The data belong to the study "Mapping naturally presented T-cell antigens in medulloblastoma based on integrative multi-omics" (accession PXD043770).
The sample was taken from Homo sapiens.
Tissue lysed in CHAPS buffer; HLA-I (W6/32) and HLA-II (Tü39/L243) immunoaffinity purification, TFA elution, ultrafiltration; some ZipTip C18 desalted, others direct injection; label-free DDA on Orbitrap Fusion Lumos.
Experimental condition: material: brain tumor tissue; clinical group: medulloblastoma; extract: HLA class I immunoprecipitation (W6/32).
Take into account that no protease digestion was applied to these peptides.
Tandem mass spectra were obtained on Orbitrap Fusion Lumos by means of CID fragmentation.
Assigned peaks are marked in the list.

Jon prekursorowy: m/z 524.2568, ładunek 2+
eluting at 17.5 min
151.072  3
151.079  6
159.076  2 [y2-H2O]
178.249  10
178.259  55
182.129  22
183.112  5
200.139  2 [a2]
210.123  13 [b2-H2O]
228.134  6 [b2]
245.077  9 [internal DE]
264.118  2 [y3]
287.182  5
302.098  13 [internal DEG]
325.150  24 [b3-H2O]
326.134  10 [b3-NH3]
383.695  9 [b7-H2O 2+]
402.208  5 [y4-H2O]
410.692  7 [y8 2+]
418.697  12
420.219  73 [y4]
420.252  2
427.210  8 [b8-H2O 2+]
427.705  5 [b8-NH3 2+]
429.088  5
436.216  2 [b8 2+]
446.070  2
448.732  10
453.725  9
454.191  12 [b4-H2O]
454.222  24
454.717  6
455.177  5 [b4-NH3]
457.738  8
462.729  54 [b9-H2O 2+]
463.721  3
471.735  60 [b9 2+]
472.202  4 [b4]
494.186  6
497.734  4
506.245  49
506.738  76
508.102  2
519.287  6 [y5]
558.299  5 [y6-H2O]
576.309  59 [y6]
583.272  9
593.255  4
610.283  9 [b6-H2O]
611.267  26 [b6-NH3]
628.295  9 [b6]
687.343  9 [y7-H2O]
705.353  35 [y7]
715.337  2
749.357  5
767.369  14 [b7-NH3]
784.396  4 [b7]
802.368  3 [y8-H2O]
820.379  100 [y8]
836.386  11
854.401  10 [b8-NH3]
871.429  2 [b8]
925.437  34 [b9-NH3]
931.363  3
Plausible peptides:
  QVDEGVRSAS, confident
Modifications: none
Theoretical neutral mass: 1046.4993 Da
Bonds covered: 8 of 9
Source protein: Dihydropyrimidinase-related protein 3 (DPYSL3, Q14195)
Measured neutral mass: 1046.499 Da
Stretches of unproven order: Q1-V2